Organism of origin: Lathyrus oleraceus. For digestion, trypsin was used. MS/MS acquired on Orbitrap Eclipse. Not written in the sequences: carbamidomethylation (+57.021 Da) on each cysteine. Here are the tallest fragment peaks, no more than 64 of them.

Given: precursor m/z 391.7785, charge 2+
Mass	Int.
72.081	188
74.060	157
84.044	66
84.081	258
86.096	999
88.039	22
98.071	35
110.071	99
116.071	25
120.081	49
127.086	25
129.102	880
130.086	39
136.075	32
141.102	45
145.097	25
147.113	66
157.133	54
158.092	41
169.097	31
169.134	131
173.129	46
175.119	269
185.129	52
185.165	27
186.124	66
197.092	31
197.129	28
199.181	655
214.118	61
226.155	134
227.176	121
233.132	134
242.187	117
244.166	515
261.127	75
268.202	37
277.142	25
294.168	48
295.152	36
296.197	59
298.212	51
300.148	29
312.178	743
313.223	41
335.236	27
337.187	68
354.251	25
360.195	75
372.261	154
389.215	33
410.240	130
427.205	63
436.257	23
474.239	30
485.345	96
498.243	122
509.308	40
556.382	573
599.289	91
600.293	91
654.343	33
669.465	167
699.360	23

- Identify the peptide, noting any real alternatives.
  LLALKPK (prob. 99%)

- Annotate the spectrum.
  84.08 [immonium K-17], 86.10 [immonium L/I], 129.10 [y1-18], 130.09 [y1-17], 147.11 [y1], 157.13 [int(LA-28)], 185.13 [int(LA)], 199.18 [a2], 226.16 [y2-18], 227.18 [b2], 242.19 [int(LK)], 244.17 [y2], 298.21 [b3], 313.22 [int(ALK)], 335.24 [y6(2+)], 354.25 [y3-18], 372.26 [y3], 485.35 [y4], 556.38 [y5], 669.47 [y6]
Probable second peptide in the scan: M(+15.99)LVNVTADHR, charge 3, m/z 391.20; its peaks: 175.12 [y1], 261.13 [b2], 312.18 [y2], 360.20 [b3], 427.21 [y3], 474.24 [b4], 498.24 [y4], 599.29 [y5]